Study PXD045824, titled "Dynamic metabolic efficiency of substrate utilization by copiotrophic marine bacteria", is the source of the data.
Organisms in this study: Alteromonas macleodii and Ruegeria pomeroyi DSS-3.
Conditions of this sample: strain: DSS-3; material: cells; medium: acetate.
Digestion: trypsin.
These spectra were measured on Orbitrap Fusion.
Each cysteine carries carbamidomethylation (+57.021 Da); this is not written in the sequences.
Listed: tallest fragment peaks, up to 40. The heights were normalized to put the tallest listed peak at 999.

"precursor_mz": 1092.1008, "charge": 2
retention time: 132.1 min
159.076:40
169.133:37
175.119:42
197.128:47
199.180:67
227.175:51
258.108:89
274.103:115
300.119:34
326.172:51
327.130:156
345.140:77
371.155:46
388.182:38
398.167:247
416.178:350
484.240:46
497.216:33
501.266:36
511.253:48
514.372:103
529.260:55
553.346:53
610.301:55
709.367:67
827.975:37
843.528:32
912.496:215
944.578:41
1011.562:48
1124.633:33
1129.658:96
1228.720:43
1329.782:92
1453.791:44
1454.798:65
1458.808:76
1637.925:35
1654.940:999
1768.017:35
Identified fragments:
| m/z | ion |
|---|---|
| 175.119 | y1+ +R |
| 514.372 | y4+ +LIL |
| 843.528 | y7+ +TLD |
| 944.578 | y8+ +T |
| 1129.658 | y10+ +NA |
| 1228.720 | y11+ +V |
| 1329.782 | y12+ +T |
| 1458.808 | y13+ +E |
| 1654.940 | y15+ +PV |
| 827.975 | y15++ |
| 1768.017 | y16+ +I |
| 159.076 | b2+ +SA |
| 274.103 | b3+ +D |
| 345.140 | b4+ +A |
| 416.178 | b5+ +A |
| 529.260 | b6+ +I |
| 1637.925 | y15-NH3+ |
| 327.130 | b4-H2O+ |
| 398.167 | b5-H2O+ |
| 511.253 | b6-H2O+ |
| 388.182 | a5+ |
| 501.266 | a6+ |
| 169.133 | int PV-CO |
| 197.128 | int PV |
| 199.180 | int LI-CO |
| 227.175 | int LI |
| 258.108 | int ADA |
| 326.172 | int PVE |
Assignment: SADAAIPVETVNATTLDLILR
Chance of being right: 99%
PTMs: none
Formula: C95H163N25O33
Calculated mass: 2182.1845 Da
Error: +1.2 ppm
Explained intensity: 81%
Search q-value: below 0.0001
Source protein: PAN domain protein (SPO0133, Q5LWT4)
Species: Ruegeria pomeroyi
Order not shown by the fragments: S1-A2, P7-V8, N12-A13, T15-D17